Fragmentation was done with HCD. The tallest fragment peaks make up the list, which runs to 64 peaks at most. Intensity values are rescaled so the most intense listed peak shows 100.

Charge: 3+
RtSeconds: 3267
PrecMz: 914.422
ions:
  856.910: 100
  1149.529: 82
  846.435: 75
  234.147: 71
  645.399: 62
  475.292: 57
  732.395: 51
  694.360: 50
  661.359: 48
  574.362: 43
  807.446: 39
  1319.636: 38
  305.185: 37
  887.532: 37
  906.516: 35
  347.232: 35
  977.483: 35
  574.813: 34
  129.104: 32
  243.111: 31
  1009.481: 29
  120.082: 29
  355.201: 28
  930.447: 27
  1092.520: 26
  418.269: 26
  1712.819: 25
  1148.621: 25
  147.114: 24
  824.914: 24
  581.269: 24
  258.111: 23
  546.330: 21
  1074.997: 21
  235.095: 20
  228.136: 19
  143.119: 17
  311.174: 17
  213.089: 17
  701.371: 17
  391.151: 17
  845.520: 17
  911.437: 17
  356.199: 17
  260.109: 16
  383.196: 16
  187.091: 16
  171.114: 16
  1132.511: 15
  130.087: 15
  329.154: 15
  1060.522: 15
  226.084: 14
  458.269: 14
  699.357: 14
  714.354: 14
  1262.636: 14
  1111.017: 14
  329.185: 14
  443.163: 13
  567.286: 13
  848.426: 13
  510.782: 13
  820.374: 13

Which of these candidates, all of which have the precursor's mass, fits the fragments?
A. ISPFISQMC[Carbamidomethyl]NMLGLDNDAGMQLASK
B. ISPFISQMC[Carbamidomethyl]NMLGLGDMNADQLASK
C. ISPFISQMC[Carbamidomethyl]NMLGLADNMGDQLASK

B fits best. Count of matched b and y ions: 7 for A, 12 for B and 8 for C.

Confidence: 90%
Fragment assignments: 1149.529 [y11] | 846.435 [y8] | 234.147 [y2] | 732.395 [y7] | 661.359 [y6] | 1319.636 [y13] | 305.185 [y3] | 977.483 [y9] | 129.104 [y1-H2O] | 120.082 [F immonium] | 1092.520 [y10] | 418.269 [y4] | 147.114 [y1] | 546.330 [y5] | 228.136 [GLG internal] | 311.174 [ISQ-H2O internal] | 1132.511 [y11-NH3] | 130.087 [y1-NH3] | 329.185 [ISQ internal]